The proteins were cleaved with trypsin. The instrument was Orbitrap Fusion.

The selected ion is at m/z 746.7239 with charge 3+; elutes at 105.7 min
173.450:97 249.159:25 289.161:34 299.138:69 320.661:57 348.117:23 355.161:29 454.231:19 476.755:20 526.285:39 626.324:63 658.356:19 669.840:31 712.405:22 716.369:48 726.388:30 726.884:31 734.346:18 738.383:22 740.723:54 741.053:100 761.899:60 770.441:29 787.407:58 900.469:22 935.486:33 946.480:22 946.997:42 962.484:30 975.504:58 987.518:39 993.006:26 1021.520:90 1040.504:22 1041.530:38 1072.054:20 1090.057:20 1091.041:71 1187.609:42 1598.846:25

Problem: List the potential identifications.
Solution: RPDRDAQLVAESIAGQLENR
Confidence: very high

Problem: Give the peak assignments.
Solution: {"289.16": "y2", "320.66": "b5^2", "476.76": "b8^2", "526.29": "b9^2", "626.32": "b11^2", "669.84": "b12^2", "716.37": "y6", "726.39": "b13^2", "726.88": "b13^2 iso1", "740.72": "precursor-H2O^3", "741.05": "precursor-NH3^3", "761.90": "b14^2", "787.41": "y7", "935.49": "y17^2", "975.50": "b18^2", "987.52": "y9", "993.01": "y18^2", "1041.53": "y19^2", "1187.61": "y11", "1598.85": "y15"}

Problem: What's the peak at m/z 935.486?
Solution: Assignment for m/z 935.486: y17^2, i.e. the last 17 residues (RDAQLVAESIAGQLENR), charge 2+.

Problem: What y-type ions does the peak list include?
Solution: y2, y6, y7, y9, y11, y15, y17, y18 and y19.

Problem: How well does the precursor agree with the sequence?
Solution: Taking 746.7244 as the calculated m/z, the error equals -0.6 ppm.